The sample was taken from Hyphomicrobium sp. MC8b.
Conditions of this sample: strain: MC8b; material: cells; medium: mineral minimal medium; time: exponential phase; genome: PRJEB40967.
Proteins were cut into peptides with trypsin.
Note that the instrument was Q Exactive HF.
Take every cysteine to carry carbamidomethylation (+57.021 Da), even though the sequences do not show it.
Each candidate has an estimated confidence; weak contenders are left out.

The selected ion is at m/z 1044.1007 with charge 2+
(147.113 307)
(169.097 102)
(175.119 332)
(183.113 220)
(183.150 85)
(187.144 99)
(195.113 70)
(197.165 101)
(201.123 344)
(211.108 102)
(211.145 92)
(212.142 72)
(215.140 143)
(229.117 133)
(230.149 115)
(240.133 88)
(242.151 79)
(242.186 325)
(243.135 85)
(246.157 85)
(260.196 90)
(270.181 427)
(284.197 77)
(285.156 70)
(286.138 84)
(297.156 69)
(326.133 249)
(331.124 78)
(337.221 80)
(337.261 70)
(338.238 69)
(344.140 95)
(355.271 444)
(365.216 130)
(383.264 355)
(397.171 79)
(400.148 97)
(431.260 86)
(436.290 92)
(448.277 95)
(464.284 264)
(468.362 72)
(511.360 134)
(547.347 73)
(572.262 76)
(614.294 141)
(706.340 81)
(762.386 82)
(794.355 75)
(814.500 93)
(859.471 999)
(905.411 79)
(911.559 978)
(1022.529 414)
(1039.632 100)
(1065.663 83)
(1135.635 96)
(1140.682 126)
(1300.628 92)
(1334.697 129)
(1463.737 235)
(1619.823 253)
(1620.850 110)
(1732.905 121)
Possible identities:
- IK(+14.02)VIGVEAQLYPSMLNAVK: low, 40%
- anything else: low, 60%
Peak identities: 859.471 y8; 355.271 b3; 270.181 internal VIG; 1022.529 y9; 147.113 y1; 1619.823 y15; 1463.737 y13; 614.294 internal PSMLNA; 1334.697 y12; 1732.905 y16; 1135.635 y10; 431.260 y4; 286.138 internal GVE; 1065.663 b10; 468.362 b4; 285.156 internal NAV; 337.261 b3-H2O; 338.238 b3-NH3